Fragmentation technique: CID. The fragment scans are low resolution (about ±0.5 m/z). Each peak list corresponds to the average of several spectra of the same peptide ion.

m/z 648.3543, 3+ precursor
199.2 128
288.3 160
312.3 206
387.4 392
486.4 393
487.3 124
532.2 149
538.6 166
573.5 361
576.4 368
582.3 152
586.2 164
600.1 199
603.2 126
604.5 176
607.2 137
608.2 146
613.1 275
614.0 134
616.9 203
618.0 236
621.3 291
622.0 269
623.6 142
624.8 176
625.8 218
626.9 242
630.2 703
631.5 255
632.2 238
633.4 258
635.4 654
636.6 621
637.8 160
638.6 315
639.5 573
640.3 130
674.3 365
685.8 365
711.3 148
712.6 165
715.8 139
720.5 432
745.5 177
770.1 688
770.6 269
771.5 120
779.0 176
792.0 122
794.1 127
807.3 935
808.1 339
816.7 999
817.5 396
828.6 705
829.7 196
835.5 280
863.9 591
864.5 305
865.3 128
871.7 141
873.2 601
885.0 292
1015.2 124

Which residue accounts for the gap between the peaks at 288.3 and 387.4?
With a residue mass of 99.1, valine (V) matches the gap of 99.1.

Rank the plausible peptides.
VVLPPEEAYAEATSVVLR
Assignment confidence: confident, 99%

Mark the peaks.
{"199.2": "b2", "288.3": "y2", "312.3": "b3", "387.4": "y3", "486.4": "y4", "487.3": "y4 isotope", "573.5": "y5", "600.1": "b11^2", "635.4": "b6 or b12^2", "674.3": "y6", "685.8": "b13^2", "720.5": "b14-H2O^2", "745.5": "y7", "770.1": "b15-H2O^2", "779.0": "b15^2", "816.7": "y15^2", "828.6": "b16^2", "835.5": "b8", "873.2": "y16^2", "885.0": "b17^2"}